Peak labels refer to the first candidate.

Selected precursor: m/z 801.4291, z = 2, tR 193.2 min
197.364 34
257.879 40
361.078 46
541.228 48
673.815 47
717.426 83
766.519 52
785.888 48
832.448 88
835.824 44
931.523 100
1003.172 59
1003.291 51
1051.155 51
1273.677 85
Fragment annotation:
717.426 → y6
832.448 → y7 +D
931.523 → y8 +V
1273.677 → y11 +NDL
541.228 → b5-NH3
Candidate sequences:
1) QSINDLVDTALREK [highly likely]
Modified residues: none | Formula: C67H116N20O25 | Monoisotopic mass: 1600.8420 Da | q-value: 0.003 | Organism: Chlorobaculum tepidum | Precursor neutral mass: 1600.844 Da | Termini: one end was not made by the enzyme | Order not fixed by the main ion series: Q1-I3, N4-L6, T9-K14

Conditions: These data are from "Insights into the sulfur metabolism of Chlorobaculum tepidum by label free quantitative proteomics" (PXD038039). The sample was obtained from Chlorobaculum tepidum TLS. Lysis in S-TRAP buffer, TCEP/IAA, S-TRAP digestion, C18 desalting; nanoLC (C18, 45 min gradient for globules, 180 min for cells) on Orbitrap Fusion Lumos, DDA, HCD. Conditions of this sample: material: whole cell lysate; time: 40 hours post incubation. Proteins were digested with trypsin. Spectra were acquired by HCD fragmentation.